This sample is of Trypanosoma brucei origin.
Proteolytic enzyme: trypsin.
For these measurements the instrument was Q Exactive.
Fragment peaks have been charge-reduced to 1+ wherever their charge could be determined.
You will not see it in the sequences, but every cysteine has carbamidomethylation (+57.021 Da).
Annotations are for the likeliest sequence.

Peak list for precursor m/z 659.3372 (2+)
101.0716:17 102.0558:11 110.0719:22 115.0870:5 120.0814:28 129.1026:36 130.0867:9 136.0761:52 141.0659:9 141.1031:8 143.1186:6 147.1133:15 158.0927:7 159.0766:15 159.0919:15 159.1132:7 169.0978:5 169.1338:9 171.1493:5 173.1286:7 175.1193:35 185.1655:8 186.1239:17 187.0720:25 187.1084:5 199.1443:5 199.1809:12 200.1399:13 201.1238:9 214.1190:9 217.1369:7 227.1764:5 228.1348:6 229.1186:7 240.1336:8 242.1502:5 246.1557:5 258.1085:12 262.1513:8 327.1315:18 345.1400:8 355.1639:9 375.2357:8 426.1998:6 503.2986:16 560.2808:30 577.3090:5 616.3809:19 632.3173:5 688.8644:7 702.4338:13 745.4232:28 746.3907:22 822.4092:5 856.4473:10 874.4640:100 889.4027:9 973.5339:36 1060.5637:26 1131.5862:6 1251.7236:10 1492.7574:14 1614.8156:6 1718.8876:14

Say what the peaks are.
[(101.0716, "immonium Q"), (102.0558, "immonium E"), (158.0927, "y1-NH3"), (159.0766, "a2"), (159.1132, "int SV-CO"), (169.0978, "int SV-H2O"), (173.1286, "int LS-CO"), (175.1193, "y1"), (187.0720, "b2"), (187.1084, "int SV"), (201.1238, "int LS"), (229.1186, "int VE"), (242.1502, "int LQ"), (258.1085, "b3"), (262.1513, "y2"), (327.1315, "b4-H2O"), (345.1400, "b4"), (375.2357, "y3"), (426.1998, "b5-H2O"), (503.2986, "y4"), (616.3809, "y5"), (745.4232, "y6"), (856.4473, "y7-H2O"), (874.4640, "y7"), (973.5339, "y8"), (1060.5637, "y9")]

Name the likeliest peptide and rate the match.
ADASVEELQLSR (prob. 99%)

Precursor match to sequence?
We calculate m/z 659.3359, so the error is +2.0 ppm.